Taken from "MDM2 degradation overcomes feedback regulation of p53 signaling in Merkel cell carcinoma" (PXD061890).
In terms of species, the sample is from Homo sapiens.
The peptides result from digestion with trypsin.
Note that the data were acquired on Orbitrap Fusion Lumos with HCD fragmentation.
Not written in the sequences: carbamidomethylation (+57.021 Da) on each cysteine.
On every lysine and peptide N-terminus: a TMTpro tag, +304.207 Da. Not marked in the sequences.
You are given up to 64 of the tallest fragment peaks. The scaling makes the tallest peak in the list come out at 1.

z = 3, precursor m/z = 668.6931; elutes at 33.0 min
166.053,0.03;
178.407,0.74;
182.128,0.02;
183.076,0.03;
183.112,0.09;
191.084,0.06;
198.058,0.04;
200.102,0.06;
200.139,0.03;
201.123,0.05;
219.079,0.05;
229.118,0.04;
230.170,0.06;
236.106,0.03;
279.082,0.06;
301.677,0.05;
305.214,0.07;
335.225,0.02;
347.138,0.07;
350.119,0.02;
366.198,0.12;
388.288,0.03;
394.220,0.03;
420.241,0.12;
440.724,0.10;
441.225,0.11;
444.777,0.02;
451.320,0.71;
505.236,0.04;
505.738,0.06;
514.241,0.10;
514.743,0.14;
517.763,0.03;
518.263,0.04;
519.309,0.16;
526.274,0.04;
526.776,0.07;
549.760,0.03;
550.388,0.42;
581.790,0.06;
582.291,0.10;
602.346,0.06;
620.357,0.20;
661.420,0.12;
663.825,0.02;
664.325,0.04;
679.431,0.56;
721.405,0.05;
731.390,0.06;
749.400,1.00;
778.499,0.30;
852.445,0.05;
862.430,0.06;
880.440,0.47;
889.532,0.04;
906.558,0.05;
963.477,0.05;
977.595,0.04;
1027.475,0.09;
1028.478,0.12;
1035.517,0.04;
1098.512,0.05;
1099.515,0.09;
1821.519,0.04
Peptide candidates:
1) DVTEMM(+15.99)AQVEVK (99%)
Modifications: oxidation on M6
Elemental formula: C73[13C]14H148N16[15N]4O28S2
Backbone bonds with an ion: 11 of 11
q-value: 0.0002
Protein match: Laminin subunit beta-1 (LAMB1, P07942)
Protein positions: 1259-1270
Protein's organism: Homo sapiens
Order not fixed by the main ion series: none
Labelled peaks:
166.053,0.03 [unassigned];
178.407,0.74 [unassigned];
182.128,0.02 [unassigned];
183.076,0.03 [unassigned];
183.112,0.09 [internal-VT-H2O];
191.084,0.06 [internal-M(+15.99)A-CO];
198.058,0.04 [unassigned];
200.102,0.06 [internal-AQ];
200.139,0.03 [unassigned];
201.123,0.05 [internal-VT];
219.079,0.05 [internal-M(+15.99)A];
229.118,0.04 [internal-VE];
230.170,0.06 [unassigned];
236.106,0.03 [unassigned];
279.082,0.06 [internal-MM(+15.99)];
301.677,0.05 [unassigned];
305.214,0.07 [intact tag];
335.225,0.02 [unassigned];
347.138,0.07 [internal-M(+15.99)AQ];
350.119,0.02 [internal-MM(+15.99)A];
366.198,0.12 [unassigned];
388.288,0.03 [unassigned];
394.220,0.03 [unassigned];
420.241,0.12 [b1];
440.724,0.10 [unassigned];
441.225,0.11 [unassigned];
444.777,0.02 [y5-H2O++];
451.320,0.71 [y1];
505.236,0.04 [unassigned];
505.738,0.06 [unassigned];
514.241,0.10 [unassigned];
514.743,0.14 [unassigned];
517.763,0.03 [unassigned];
518.263,0.04 [unassigned];
519.309,0.16 [b2];
526.274,0.04 [unassigned];
526.776,0.07 [unassigned];
549.760,0.03 [unassigned];
550.388,0.42 [y2];
581.790,0.06 [unassigned];
582.291,0.10 [unassigned];
602.346,0.06 [b3-H2O];
620.357,0.20 [b3];
661.420,0.12 [y3-H2O];
663.825,0.02 [unassigned];
664.325,0.04 [unassigned];
679.431,0.56 [y3];
721.405,0.05 [a4];
731.390,0.06 [b4-H2O];
749.400,1.00 [b4];
778.499,0.30 [y4];
852.445,0.05 [a5];
862.430,0.06 [b5-H2O];
880.440,0.47 [b5];
889.532,0.04 [y5-NH3];
906.558,0.05 [y5];
963.477,0.05 [b6-CH4SO];
977.595,0.04 [y6];
1027.475,0.09 [b6];
1028.478,0.12 [unassigned];
1035.517,0.04 [unassigned];
1098.512,0.05 [b7];
1099.515,0.09 [unassigned];
1821.519,0.04 [unassigned]